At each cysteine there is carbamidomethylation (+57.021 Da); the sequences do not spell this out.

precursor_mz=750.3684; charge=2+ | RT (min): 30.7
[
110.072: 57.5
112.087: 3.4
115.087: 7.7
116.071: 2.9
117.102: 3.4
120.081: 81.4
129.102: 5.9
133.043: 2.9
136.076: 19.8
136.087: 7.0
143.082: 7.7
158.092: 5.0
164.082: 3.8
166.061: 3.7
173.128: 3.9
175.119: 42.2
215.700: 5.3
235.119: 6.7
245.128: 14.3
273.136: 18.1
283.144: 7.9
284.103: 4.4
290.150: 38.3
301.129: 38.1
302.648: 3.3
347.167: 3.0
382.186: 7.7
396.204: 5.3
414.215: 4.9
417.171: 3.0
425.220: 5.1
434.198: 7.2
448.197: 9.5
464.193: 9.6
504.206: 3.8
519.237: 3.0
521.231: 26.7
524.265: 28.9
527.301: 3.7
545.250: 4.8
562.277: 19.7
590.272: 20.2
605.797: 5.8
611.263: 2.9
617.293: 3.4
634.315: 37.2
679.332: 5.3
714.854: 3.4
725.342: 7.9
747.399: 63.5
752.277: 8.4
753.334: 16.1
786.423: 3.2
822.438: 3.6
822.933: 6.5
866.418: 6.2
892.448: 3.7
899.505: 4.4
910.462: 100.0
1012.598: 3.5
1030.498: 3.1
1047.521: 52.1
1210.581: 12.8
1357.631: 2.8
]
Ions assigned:
m/z 910.462: y8
m/z 120.081: F immonium
m/z 747.399: y7
m/z 110.072: H immonium
m/z 1047.521: y9
m/z 175.119: y1
m/z 290.150: b3
m/z 301.129: internal YH
m/z 634.315: y6
m/z 524.265: y9^2
m/z 521.231: y5
m/z 590.272: b5
m/z 136.076: Y immonium
m/z 562.277: a5
m/z 273.136: internal YH-CO
m/z 753.334: b6
m/z 1210.581: b11
m/z 464.193: internal YHY
m/z 448.197: internal FYH
m/z 725.342: a6
m/z 115.087: a2
m/z 143.082: b2
m/z 434.198: y4
m/z 866.418: b7
m/z 605.797: b11^2
m/z 679.332: y11^2
m/z 158.092: y1-NH3
m/z 414.215: internal HYI
m/z 504.206: y5-NH3
m/z 892.448: y8-H2O
m/z 527.301: internal HYIL
m/z 112.087: R-NH3 immonium
m/z 714.854: y12^2
m/z 617.293: y6-NH3
m/z 1030.498: y9-NH3
m/z 347.167: y3
m/z 417.171: y4-NH3
m/z 519.237: internal AFYH
m/z 611.263: internal FYHY
Hits:
  AAFYHYILSSGDR (confidence 99%)
Elemental formula: C69H98N18O20
Share of listed intensity explained: 86%
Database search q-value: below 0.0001
Protein match: Coatomer subunit gamma (EmuJ_000129600, A0A087VZ69)
Position in protein: 528-540
Organism: Echinococcus multilocularis
Stretches of unproven order: none

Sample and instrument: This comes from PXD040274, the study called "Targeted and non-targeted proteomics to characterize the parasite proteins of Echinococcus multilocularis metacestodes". The sample was sourced from Echinococcus multilocularis. Conditions of this sample: material: metacestode vesicle tissue; method: nanoLC C18, Q Exactive, data-dependent label-free. Proteolysis: trypsin. Method used for fragmentation: HCD.